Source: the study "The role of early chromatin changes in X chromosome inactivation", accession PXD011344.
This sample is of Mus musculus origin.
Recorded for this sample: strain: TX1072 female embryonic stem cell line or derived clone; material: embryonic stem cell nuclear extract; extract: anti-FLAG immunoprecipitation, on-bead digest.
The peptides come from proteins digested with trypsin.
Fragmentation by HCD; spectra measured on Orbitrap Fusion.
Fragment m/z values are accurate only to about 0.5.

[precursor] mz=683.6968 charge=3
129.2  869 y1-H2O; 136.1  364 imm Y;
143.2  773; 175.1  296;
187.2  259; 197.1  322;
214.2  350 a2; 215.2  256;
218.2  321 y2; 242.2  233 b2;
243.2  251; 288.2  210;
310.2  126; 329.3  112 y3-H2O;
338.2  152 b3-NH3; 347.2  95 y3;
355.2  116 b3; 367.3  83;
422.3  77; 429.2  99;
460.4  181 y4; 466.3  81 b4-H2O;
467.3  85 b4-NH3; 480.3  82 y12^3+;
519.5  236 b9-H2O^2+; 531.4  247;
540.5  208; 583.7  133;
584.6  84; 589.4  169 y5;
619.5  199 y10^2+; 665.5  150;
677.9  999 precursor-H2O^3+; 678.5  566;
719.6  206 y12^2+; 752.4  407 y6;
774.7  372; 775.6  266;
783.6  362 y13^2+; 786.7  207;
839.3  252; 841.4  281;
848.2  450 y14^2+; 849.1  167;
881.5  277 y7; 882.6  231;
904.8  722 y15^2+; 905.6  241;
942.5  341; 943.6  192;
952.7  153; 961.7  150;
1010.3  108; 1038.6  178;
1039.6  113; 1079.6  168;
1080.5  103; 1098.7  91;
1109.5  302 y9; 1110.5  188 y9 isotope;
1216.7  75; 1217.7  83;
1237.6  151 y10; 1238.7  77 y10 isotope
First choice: QLLEQSLKDLEYELEAK
Assignment confidence: confident
Mods: none; Chemical formula: C91H149N21O32; Theoretical neutral mass: 2048.0678 Da; Precursor error: +0.4 ppm; Cleavages seen: 12 of 16; Stretches of unproven order: Q1-L2, S6-L7, D9-L10, A16-K17